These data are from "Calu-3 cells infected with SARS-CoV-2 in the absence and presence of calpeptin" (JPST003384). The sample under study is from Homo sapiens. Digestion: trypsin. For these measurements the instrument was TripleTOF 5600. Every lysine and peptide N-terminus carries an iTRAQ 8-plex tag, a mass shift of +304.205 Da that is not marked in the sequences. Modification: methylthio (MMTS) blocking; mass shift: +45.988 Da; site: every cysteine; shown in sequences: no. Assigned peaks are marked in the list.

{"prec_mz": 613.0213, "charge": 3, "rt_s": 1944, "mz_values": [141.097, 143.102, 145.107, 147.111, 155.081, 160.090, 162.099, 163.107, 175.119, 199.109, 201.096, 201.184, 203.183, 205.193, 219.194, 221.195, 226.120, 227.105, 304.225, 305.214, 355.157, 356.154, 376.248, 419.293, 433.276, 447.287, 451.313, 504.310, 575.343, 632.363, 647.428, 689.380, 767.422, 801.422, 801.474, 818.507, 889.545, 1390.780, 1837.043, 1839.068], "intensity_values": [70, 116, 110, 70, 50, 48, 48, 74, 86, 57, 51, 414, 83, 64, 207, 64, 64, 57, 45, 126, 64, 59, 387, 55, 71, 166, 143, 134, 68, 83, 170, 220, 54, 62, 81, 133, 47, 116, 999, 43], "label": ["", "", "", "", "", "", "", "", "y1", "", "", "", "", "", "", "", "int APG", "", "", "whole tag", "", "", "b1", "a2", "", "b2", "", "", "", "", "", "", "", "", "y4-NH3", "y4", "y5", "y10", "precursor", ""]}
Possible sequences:
  AAPGAEFAPNKR (probable)
Modifications: only the fixed ones; Calculated monoisotopic mass: 1836.0467 Da; Mass error: -2.5 ppm; Bond coverage: 5 of 11; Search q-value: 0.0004; From protein: Non-POU domain-containing octamer-binding protein (NONO, Q15233); Taxon: Homo sapiens; Measured neutral mass: 1836.042 Da; Order not shown by the fragments: P3-F7, P9-K11